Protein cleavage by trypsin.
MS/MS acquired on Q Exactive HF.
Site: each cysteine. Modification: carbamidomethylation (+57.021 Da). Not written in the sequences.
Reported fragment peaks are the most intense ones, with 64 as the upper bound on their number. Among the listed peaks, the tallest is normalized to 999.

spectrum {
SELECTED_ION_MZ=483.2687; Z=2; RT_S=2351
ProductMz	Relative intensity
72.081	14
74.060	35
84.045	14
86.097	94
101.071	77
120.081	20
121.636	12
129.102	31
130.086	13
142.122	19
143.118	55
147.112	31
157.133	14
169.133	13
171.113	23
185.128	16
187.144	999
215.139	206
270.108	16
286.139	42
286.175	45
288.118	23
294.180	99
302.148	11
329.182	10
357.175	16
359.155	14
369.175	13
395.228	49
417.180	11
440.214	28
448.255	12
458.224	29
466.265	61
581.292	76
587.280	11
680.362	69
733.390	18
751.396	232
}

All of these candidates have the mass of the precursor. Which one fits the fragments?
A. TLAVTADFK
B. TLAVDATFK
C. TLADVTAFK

B, peptide TLAVDATFK.

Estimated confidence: 99%
Explained peaks: imm. V 72.08, a1 74.06, imm. L/I 86.10, imm. F 120.08, y1-18 129.10, y1-17 130.09, internal AV-28 143.12, y1 147.11, internal LA-28 157.13, internal AV 171.11, internal LA 185.13, a2 187.14, b2 215.14, internal DAT-18 270.11, internal AVD 286.14, b3 286.18, internal DAT 288.12, y2 294.18, internal AVDA 357.18, y3 395.23, y4-18 448.26, y4 466.27, y5 581.29, y6 680.36, y7-18 733.39, y7 751.40